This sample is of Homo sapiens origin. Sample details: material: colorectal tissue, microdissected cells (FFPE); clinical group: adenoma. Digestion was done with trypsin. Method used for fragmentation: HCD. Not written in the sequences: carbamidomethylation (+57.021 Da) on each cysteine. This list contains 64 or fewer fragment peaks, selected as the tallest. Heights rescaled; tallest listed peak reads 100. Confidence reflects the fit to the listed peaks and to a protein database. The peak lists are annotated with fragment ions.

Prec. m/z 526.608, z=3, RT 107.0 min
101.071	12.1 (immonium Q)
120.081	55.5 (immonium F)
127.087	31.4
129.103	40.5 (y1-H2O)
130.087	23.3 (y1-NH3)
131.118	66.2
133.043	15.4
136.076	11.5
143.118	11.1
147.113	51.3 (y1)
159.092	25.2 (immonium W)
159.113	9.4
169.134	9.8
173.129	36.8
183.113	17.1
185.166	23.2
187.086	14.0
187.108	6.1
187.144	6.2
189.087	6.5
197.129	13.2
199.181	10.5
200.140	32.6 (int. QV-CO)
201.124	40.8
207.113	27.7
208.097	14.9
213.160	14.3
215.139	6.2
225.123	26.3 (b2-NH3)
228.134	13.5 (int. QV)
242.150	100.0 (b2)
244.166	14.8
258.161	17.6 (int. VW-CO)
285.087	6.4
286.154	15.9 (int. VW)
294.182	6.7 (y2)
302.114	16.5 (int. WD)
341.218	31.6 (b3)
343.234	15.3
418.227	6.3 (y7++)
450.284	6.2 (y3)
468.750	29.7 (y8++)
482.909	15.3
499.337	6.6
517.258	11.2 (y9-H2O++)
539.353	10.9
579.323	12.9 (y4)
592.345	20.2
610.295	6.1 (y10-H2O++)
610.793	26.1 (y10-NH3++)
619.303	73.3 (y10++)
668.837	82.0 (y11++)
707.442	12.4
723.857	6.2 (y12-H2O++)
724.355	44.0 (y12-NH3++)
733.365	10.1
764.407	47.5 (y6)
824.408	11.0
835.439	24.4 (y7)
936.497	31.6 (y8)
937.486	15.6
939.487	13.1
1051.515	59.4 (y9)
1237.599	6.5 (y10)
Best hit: LQVWDTAGQERFK (secure)
Mods: none | Chemical formula: C71H108N20O21 | Matched intensity: 63% | Cleavages seen: 10 of 12 | Taxon: Homo sapiens | Neutral mass: 1576.802 Da